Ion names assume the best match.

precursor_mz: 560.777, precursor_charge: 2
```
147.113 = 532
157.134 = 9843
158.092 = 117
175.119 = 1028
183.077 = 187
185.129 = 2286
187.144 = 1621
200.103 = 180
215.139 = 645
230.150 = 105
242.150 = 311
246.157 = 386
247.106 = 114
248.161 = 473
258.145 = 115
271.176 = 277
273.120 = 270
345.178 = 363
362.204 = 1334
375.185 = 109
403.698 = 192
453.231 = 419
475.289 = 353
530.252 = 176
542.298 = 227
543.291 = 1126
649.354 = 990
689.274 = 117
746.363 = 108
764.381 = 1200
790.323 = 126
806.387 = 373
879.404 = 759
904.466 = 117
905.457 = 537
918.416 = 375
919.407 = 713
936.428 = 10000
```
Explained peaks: y1 147.113; y2 248.161; y3 362.204; y4 475.289; y6 649.354; y7 764.381; y8 879.404; y9 936.428; b2 185.129; b3 242.150; y2-H2O 230.150; y3-NH3 345.178; y7-H2O 746.363; y9-H2O 918.416; y9-NH3 919.407; a2 157.134
Proposed peptide: AIGDDSSLNTK, probability 0.99
Modifications: none | Explained intensity: 78% | Bonds covered: 8 of 10 | Protein's organism: Caenorhabditis elegans | Residues the ladder does not order: A1-I2

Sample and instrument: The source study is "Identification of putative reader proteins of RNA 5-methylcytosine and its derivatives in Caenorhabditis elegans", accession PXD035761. The biological source of the sample is Caenorhabditis elegans. Sample details: material: whole worm lysate, RNA bait pulldown; time: gravid adult; medium: NGM plates with E. coli HB101. Digestion was done with trypsin. Spectra were acquired on Q Exactive. These are deconvoluted peaks, so an ion of higher charge, the precursor included, can appear at its 1+ m/z.